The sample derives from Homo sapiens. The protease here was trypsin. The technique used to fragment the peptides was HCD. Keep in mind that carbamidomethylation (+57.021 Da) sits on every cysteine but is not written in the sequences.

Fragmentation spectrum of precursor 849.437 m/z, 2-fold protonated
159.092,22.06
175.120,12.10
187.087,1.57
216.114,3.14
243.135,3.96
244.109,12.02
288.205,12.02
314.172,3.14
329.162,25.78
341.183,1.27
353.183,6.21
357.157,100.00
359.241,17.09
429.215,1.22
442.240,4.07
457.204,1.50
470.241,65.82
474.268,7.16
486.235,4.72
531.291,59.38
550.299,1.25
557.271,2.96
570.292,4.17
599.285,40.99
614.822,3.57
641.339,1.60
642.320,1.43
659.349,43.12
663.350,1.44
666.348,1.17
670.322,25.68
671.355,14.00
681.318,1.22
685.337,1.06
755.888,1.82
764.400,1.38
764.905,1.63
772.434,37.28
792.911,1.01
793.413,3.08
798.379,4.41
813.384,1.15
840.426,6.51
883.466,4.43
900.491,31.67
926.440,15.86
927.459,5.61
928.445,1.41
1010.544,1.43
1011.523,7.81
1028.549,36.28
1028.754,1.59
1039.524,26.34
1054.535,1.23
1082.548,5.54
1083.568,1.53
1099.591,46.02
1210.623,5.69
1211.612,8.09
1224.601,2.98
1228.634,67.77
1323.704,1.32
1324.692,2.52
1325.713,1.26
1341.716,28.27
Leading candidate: (carb)-AGWIQAQQLQGDALR (90%)
PTMs: carbamylation on the N-terminus; Formula: C73H116N24O23; Backbone bonds with an ion: 10 of 14; Protein: Signal transducer and activator of transcription 5A (STAT5A, P42229); Organism: Homo sapiens; Precursor neutral mass: 1696.859 Da
Annotated peaks: y1 at 175.120; y2 at 288.205; y3 at 359.241; y4 at 474.268; y5 at 531.291; y6 at 659.349; y7 at 772.434; y8 at 900.491; y9 at 1028.549; y10 at 1099.591; y10++ at 550.299; b5 at 599.285; b6 at 670.322; b7 at 798.379; b8 at 926.440; b9 at 1039.524; b11 at 1224.601; y6-H2O at 641.339; y6-NH3 at 642.320; y8-NH3 at 883.466; y8-NH3++ at 442.240; y9-H2O at 1010.544; y9-NH3 at 1011.523; y10-NH3 at 1082.548; y11-NH3 at 1210.623; y12-NH3 at 1323.704; prec-H2O++ at 840.426; int(GW-CO) at 216.114; int(GW) at 244.109; imm W at 159.092